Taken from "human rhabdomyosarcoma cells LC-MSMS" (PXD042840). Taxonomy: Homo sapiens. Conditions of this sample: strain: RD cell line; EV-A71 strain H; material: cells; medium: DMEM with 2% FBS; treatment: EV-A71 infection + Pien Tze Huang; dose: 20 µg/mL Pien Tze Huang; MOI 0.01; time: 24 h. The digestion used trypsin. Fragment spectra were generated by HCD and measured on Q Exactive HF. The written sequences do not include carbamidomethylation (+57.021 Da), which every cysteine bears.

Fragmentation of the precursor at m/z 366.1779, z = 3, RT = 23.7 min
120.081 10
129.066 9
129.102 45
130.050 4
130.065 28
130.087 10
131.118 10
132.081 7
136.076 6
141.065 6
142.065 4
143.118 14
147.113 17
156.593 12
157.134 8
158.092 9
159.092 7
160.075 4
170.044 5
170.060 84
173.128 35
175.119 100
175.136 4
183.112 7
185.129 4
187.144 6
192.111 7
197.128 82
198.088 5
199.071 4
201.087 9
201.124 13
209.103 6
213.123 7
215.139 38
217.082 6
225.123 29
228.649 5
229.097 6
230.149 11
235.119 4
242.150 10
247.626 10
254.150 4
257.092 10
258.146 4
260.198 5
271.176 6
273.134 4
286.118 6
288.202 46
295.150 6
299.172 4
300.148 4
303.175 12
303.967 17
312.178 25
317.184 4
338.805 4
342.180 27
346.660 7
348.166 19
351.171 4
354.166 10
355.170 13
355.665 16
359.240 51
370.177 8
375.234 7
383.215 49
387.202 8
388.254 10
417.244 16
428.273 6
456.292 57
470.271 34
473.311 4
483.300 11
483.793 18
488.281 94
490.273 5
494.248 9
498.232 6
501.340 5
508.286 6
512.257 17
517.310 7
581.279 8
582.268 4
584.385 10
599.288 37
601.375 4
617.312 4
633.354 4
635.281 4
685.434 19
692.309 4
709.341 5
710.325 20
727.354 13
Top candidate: none found
Observed mass: 1095.512 Da